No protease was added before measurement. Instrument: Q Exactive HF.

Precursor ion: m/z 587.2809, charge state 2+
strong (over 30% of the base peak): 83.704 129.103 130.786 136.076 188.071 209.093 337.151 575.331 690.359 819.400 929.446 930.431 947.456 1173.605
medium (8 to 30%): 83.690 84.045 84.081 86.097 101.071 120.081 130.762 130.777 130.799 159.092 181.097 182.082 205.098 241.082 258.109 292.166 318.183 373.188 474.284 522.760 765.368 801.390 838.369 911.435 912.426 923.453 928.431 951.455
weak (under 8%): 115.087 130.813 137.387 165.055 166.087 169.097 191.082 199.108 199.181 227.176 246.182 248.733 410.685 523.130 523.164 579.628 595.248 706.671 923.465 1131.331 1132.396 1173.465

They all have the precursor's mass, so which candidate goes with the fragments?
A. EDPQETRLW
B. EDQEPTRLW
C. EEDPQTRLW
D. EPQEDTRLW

Candidate D, EPQEDTRLW.

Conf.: 0.99
Assignments: 84.045 (E-H2O immonium); 86.097 (L/I immonium); 101.071 (Q immonium); 159.092 (W immonium); 199.108 (a2); 205.098 (y1); 209.093 (b2-H2O); 258.109 (int(QE)); 318.183 (y2); 337.151 (b3-H2O); 474.284 (y3); 522.760 (y8++); 575.331 (y4); 690.359 (y5); 801.390 (y6-H2O); 819.400 (y6); 838.369 (b7-H2O); 929.446 (y7-H2O); 930.431 (y7-NH3); 947.456 (y7); 951.455 (b8-H2O)